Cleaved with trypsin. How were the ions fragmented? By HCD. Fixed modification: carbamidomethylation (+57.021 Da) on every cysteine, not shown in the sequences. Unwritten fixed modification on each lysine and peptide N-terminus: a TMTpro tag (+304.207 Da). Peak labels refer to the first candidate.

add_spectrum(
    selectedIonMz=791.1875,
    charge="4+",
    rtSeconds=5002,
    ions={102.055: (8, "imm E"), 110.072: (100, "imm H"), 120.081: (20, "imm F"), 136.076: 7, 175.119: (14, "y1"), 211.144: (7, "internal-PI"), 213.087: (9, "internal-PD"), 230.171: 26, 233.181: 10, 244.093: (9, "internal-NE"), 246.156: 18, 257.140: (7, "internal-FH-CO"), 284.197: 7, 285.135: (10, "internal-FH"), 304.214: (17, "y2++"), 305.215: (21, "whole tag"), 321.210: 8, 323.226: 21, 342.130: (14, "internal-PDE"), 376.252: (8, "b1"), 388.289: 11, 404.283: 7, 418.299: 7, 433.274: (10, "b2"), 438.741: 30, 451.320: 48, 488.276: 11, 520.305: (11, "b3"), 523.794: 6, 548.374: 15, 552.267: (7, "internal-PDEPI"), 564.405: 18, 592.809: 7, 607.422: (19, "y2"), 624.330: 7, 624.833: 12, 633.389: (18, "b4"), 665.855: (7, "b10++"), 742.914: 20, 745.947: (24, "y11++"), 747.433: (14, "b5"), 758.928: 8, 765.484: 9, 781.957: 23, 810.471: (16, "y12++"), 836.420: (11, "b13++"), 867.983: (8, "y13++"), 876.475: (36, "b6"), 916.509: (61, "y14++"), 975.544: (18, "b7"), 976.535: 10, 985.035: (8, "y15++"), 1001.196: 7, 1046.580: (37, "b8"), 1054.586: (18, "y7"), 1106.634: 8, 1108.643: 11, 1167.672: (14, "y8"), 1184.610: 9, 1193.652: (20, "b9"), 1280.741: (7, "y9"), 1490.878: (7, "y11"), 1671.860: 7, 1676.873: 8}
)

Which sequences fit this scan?
AGSINEVAFHPDEPIIISASSDKR - high

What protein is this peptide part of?
U5 small nuclear ribonucleoprotein 40 kDa protein (SNRNP40, Q96DI7, Homo sapiens), residues 327 to 350.